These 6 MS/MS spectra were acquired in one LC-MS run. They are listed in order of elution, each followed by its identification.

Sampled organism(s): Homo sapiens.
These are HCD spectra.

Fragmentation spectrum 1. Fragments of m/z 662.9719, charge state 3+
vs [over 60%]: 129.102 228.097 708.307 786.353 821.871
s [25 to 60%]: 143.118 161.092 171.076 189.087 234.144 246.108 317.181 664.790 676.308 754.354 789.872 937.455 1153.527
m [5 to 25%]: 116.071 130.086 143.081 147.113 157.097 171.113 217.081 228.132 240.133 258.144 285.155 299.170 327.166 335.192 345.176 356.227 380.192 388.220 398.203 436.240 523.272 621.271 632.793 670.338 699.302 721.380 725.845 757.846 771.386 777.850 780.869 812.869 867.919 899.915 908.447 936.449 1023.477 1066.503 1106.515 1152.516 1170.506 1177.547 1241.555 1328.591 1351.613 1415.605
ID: STGVAGVSSAM[Oxidation]DHTFSTTSK [high]
Calculated monoisotopic mass: 1985.9000 Da
Source protein: Reticulon-1 (RTN1, Q16799)
Protein positions: 79-98
Measured neutral mass: 1985.894 Da
Order taken from the database: S1-T2
Assigned peaks: y1-H2O 129.102, y1-NH3 130.086, internal-VA-CO 143.118, y1 147.113, internal-GV 157.097, a2 161.092, b2-H2O 171.076, internal-VA 171.113, b2 189.087, b3-H2O 228.097, internal-GVA 228.132, y2 234.144, internal-TGV-H2O 240.133, b3 246.108, internal-TGV 258.144, internal-GVAG 285.155, y3-H2O 317.181, b4-H2O 327.166, y3 335.192, b4 345.176, b5-H2O 398.203, y4 436.240, y5 523.272, y11++ 621.271, y12-CH4SO++ 632.793, y12++ 664.790, y6 670.338, y13-CH4SO++ 676.308, y13-H2O++ 699.302, y13++ 708.307, y14-CH4SO++ 725.845, y7-NH3 754.354, y14++ 757.846, y7 771.386, y15++ 786.353, y16-CH4SO++ 789.872, y16-H2O++ 812.869, y16++ 821.871, y18-CH4SO++ 867.919, y18++ 899.915, y8 908.447, y9 1023.477, y10-CH4SO 1106.515, y10 1170.506, y11-CH4SO 1177.547, y11 1241.555, y13-CH4SO 1351.613, y13 1415.605

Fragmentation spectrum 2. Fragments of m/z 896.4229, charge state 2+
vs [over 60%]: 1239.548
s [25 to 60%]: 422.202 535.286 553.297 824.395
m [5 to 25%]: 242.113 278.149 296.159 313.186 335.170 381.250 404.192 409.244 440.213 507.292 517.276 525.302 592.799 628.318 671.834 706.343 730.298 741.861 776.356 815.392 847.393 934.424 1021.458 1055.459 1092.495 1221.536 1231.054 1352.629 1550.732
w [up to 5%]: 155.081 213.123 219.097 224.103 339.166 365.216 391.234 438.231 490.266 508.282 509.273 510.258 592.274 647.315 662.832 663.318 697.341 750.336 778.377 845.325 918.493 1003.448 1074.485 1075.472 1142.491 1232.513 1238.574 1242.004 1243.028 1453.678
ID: SGPPTIPSPLDHEASSAE [high]
Calculated monoisotopic mass: 1790.8323 Da
Source protein: Reticulon-1 (RTN1, Q16799)
Protein positions: 390-407
Measured neutral mass: 1790.831 Da
Order taken from the database: S1-G2, P9-L10, H12-S16, A17-E18
Assigned peaks: internal-GP 155.081, y2 219.097, b3-H2O 224.103, b3 242.113, internal-PPT-H2O 278.149, internal-PPT 296.159, b4 339.166, internal-PPTI 409.244, b5-H2O 422.202, b5 440.213, internal-PSPLD 510.258, a6 525.302, b6-H2O 535.286, b6 553.297, internal-PLDHE 592.274, internal-PSPLDH 647.315, y7 730.298, b16-H2O++ 778.377, y16-H2O++ 815.392, y16++ 824.395, y8 845.325, y10 1055.459, y11 1142.491, y12-H2O 1221.536, y12 1239.548, y13 1352.629, y14 1453.678, y15 1550.732

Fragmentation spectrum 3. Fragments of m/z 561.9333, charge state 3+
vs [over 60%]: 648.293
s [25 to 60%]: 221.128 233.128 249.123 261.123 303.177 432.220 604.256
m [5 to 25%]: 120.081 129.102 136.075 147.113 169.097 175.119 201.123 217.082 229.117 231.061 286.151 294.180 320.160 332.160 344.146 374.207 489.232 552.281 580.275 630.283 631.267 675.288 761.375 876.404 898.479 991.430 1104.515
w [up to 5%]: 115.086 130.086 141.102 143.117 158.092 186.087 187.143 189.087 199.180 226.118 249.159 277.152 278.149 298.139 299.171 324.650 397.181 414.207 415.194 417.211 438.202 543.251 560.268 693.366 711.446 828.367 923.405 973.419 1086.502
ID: TFAPYIDDLSEEQR [high]
Calculated monoisotopic mass: 1682.7788 Da
Source protein: Reticulon-1 (RTN1, Q16799)
Protein positions: 259-272
Measured neutral mass: 1682.778 Da
Order taken from the database: T1-F2, S10-E11
Assigned peaks: imm. F 120.081, imm. Y 136.075, internal-AP-CO 141.102, y1-NH3 158.092, internal-AP 169.097, y1 175.119, internal-SE-CO 189.087, internal-LS 201.123, internal-SE 217.082, a2 221.128, internal-ID 229.117, internal-DD 231.061, internal-PY-CO 233.128, b2 249.123, internal-YI-CO 249.159, internal-PY 261.123, internal-YI 277.152, y2-NH3 286.151, y2 303.177, b3 320.160, y5++ 324.650, internal-APY 332.160, internal-IDD 344.146, internal-PYI 374.207, y3-H2O 414.207, y3-NH3 415.194, b4 417.211, y3 432.220, internal-PYID 489.232, y4-H2O 543.251, a5 552.281, b5 580.275, internal-PYIDD 604.256, y5-H2O 630.283, y5-NH3 631.267, y5 648.293, y6 761.375, y7 876.404, b8 923.405, y8-H2O 973.419, y8 991.430, y9-H2O 1086.502, y9 1104.515

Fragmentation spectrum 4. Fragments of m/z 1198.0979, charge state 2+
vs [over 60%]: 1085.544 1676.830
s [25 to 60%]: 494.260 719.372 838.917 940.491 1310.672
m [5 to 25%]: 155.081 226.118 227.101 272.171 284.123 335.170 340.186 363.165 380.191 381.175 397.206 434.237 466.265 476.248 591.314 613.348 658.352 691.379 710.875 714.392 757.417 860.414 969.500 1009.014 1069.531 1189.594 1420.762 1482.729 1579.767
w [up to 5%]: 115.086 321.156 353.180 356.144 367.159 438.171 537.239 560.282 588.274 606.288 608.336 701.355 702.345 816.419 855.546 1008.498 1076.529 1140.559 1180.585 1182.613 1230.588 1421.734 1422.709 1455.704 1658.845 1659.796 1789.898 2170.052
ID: PQPGPELPPGDGALEPETPMLPR [high]
Calculated monoisotopic mass: 2394.1889 Da
Source protein: Reticulon-1 (RTN1, Q16799)
Protein positions: 530-552
Measured neutral mass: 2394.181 Da
Order taken from the database: P1-Q2, P3-G4, P5-E6, G10-D11, G12-A13, P16-E17, P19-L21, P22-R23
Assigned peaks: internal-PG 155.081, b2 226.118, internal-PE 227.101, y2 272.171, internal-GPE 284.123, internal-PEL 340.186, internal-EPE 356.144, b4-NH3 363.165, internal-PPGD 367.159, b4 380.191, internal-PGPE 381.175, internal-GPEL 397.206, internal-PGPEL 494.260, b6-H2O 588.274, internal-PGPELP 591.314, b6 606.288, y5 613.348, a7 691.379, b7-H2O 701.355, b7-NH3 702.345, y6 714.392, b7 719.372, b8 816.419, y16++ 838.917, y8 940.491, y19++ 1008.498, y9 1069.531, y21-H2O++ 1076.529, y22-H2O++ 1140.559, y10 1182.613, prec-NH3++ 1189.594, y12 1310.672, b15 1455.704, y14 1482.729, y15 1579.767, y16-NH3 1659.796, y16 1676.830, y17 1789.898, y21 2170.052

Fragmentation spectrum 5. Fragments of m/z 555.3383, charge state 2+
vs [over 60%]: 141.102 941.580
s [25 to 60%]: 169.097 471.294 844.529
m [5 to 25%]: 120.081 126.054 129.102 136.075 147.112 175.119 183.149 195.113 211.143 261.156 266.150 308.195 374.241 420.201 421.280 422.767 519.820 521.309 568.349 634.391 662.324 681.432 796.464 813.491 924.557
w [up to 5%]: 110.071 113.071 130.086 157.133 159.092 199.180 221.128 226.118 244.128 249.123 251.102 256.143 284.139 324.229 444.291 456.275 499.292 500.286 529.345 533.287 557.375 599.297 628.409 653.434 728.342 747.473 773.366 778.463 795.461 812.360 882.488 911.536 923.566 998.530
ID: APPPLLFLNK [high]
Calculated monoisotopic mass: 1108.6645 Da
Source protein: Reticulon-1 (RTN1, Q16799)
Protein positions: 577-586
Measured neutral mass: 1108.662 Da
Order taken from the database: none
Assigned peaks: imm. F 120.081, y1-H2O 129.102, y1-NH3 130.086, a2 141.102, y1 147.112, b2 169.097, internal-PL-CO 183.149, internal-PP 195.113, internal-PL 211.143, y2-NH3 244.128, y2 261.156, b3 266.150, internal-PPL 308.195, internal-PLL 324.229, y3 374.241, internal-PPLL 421.280, y7++ 422.767, y8++ 471.294, y9++ 519.820, y4 521.309, internal-PPLLF 568.349, y5 634.391, internal-PPLLFL 681.432, y6 747.473, y7 844.529, y8-NH3 924.557, y8 941.580

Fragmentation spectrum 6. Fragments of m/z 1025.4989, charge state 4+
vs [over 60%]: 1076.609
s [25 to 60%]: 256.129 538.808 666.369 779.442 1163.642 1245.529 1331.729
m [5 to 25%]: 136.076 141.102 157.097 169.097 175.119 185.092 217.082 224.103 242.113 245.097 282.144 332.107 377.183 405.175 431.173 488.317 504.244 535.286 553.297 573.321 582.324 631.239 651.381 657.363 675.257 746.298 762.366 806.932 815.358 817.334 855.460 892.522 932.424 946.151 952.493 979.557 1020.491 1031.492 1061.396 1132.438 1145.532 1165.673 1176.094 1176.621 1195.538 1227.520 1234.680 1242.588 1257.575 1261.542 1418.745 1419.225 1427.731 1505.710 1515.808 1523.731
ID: VSEDPM[Oxidation]AAEDALPSGYVSFGHVGGPPPSPASPSIQYSILR [high]
Calculated monoisotopic mass: 4097.9681 Da
Source protein: Reticulon-1 (RTN1, Q16799)
Protein positions: 416-455
Measured neutral mass: 4097.966 Da
Order taken from the database: V1-D4, P5-M6, E9-D10, P13-V17, S18-G24, S37-L39
Assigned peaks: imm. Y 136.076, internal-VG 157.097, b2-H2O 169.097, y1 175.119, internal-PS 185.092, internal-SE 217.082, internal-PSG-H2O 224.103, internal-PSG 242.113, internal-SPA 256.129, internal-PPS 282.144, internal-SED 332.107, internal-PSGY 405.175, b4 431.173, y4 488.317, internal-PSGYV 504.244, y9++ 538.808, internal-PASPSI 553.297, y10-H2O++ 573.321, y10++ 582.324, internal-PM[Oxidation]AAED 631.239, y5 651.381, y12-H2O++ 657.363, y12++ 666.369, b6 675.257, b7 746.298, y6 779.442, y15++ 806.932, b8 817.334, y16++ 855.460, y7 892.522, y8 979.557, b10 1061.396, y9 1076.609, b11 1132.438, y10 1163.642, y23++ 1176.094, b24++ 1195.538, b12-H2O 1227.520, y11 1234.680, b12 1245.529, y12 1331.729, y13 1418.745, y28-NH3++ 1419.225, y28++ 1427.731, y14 1515.808